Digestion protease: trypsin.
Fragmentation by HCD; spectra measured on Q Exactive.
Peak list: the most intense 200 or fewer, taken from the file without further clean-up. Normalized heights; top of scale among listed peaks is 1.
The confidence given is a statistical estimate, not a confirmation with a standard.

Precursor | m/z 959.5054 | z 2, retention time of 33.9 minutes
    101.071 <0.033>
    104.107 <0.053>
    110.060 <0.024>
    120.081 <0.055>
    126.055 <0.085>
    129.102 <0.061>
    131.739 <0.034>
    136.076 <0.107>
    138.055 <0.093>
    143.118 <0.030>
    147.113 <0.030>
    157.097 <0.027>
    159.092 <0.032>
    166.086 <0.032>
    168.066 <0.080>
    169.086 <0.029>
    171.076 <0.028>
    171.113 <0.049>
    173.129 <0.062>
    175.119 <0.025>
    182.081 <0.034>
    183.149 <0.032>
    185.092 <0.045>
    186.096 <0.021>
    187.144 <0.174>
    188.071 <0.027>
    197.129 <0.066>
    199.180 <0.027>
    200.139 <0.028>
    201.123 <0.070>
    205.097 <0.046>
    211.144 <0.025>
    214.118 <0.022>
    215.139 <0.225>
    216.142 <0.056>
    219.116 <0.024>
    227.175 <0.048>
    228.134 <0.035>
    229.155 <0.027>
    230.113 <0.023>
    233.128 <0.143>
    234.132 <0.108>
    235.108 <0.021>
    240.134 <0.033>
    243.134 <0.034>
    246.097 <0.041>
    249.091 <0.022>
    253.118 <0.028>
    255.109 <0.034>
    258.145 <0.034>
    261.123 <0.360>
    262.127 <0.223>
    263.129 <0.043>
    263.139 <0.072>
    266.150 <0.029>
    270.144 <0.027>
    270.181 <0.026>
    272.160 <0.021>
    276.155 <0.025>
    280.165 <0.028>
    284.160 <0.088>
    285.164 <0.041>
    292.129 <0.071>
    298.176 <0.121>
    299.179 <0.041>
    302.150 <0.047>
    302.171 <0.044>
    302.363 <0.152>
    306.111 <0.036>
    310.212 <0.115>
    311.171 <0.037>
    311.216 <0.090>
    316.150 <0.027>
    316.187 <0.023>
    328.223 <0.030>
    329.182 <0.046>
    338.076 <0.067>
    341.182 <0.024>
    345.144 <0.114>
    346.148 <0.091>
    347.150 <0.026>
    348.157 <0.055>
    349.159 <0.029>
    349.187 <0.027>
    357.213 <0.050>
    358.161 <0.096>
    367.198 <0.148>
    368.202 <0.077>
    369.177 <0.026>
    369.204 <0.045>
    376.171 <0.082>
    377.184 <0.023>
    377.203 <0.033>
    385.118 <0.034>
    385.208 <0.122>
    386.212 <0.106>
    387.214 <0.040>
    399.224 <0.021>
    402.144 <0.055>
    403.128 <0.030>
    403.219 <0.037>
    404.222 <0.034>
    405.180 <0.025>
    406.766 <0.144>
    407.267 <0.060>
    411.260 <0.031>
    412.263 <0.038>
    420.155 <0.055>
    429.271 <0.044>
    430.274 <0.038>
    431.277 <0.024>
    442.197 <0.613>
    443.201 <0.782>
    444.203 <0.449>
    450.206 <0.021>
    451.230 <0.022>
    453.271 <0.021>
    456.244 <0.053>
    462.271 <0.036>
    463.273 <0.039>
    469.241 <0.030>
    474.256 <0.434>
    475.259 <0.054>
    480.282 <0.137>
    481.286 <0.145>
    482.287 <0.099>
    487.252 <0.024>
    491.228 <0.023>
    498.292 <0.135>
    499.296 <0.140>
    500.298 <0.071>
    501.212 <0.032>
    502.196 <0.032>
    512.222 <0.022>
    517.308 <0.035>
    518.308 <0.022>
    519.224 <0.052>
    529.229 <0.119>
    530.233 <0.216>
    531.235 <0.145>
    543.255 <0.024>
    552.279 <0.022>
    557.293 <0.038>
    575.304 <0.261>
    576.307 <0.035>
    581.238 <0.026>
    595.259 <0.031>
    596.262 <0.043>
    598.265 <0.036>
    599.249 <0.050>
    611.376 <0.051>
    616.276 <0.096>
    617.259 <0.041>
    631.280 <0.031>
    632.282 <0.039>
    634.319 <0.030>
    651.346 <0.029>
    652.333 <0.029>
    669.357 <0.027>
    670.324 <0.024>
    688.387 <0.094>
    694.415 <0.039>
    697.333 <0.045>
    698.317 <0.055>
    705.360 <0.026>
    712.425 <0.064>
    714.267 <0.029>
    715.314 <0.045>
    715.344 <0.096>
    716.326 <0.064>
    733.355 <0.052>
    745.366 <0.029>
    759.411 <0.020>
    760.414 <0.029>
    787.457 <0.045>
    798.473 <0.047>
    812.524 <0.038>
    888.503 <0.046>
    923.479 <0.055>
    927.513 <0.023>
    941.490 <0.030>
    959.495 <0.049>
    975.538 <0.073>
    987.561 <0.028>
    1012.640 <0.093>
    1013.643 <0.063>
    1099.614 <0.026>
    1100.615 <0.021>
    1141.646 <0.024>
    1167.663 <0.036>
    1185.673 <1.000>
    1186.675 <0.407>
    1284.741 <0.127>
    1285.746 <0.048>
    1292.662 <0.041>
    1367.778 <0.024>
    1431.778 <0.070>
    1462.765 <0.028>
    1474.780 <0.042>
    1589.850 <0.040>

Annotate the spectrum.
129.102 y1-H2O
147.113 y1
187.144 a2
197.129 b2-H2O
215.139 b2
216.142 b2 13C
258.145 y2-H2O
276.155 y2
280.165 internal-PLS-H2O
284.160 internal-LST-H2O
298.176 internal-PLS
299.179 internal-PLS 13C
302.171 internal-LST
306.111 internal-GTM[Oxidation]
310.212 internal-VPL
311.171 b3-H2O
329.182 b3
348.157 internal-TM[Oxidation]V
349.159 internal-TM[Oxidation]V 13C
369.177 b4-NH3
377.203 y3
399.224 internal-PLST
405.180 internal-GTM[Oxidation]V
411.260 internal-VITP
420.155 internal-NGTM[Oxidation]
456.244 y4-H2O
469.241 b5-H2O
474.256 y4
475.259 y4 13C
487.252 b5
498.292 internal-PLSTV
557.293 y5-H2O
575.304 y5
576.307 y5 13C
611.376 internal-PLSTVI
616.276 b6-H2O
617.259 b6-NH3
669.357 b7-CH4SO
688.387 y6
705.360 a7
715.344 b7-H2O
716.326 b7-NH3
733.355 b7
787.457 y7
888.503 y8
927.513 prec-CH4SO(2+)
975.538 y9
1167.663 y11-H2O
1185.673 y11
1186.675 y11 13C
1284.741 y12
1285.746 y12 13C
1367.778 y13-CH4SO
1431.778 y13
1589.850 y15

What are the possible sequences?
{"TLNGTM[Oxidation]VPLSTVITPTEK": 0.90}

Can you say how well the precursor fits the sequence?
The calculated m/z equals 959.5137; accordingly, the error equals -8.7 ppm.

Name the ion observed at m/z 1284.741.
The signal at m/z 1284.741 corresponds to y12, namely the last 12 residues (VPLSTVITPTEK), charge 1+.